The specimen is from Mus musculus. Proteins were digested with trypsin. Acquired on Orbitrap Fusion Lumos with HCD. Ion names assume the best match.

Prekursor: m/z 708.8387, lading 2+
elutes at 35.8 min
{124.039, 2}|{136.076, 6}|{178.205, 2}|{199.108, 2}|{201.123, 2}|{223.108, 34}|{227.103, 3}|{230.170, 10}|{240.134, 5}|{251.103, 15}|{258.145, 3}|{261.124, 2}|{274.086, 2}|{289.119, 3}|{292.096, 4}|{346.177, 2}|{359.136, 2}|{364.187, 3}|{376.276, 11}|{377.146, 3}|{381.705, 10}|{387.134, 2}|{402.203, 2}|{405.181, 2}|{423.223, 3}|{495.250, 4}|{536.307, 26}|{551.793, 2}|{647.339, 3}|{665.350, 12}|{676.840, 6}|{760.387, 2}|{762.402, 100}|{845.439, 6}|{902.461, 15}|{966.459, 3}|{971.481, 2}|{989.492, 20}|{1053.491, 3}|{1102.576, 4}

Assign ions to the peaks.
376.276  y1
536.307  y2
665.350  y3
762.402  y4
966.459  y6
1053.491  y7
251.103  b2
364.187  b3
647.339  y3-H2O
845.439  y5-CH4SO
902.461  y6-CH4SO
989.492  y7-CH4SO
1102.576  y8-CH4SO
346.177  b3-H2O
223.108  a2
676.840  prec-CH4SO^2
199.108  internal-PE-CO
201.123  internal-LS
227.103  internal-PE
240.134  internal-LSG-H2O
258.145  internal-LSG
274.086  internal-SGM[+15.9949]-H2O
292.096  internal-SGM[+15.9949]
387.134  internal-PEC[+57.0215]
405.181  internal-LSGM[+15.9949]
136.076  imm Y
230.170  whole tag

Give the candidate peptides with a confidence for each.
SYLSGM[+15.9949]PEC[+57.0215]K[+229.1629] (0.99)

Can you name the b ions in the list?
b2 and b3.

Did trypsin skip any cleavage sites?
Count: 0.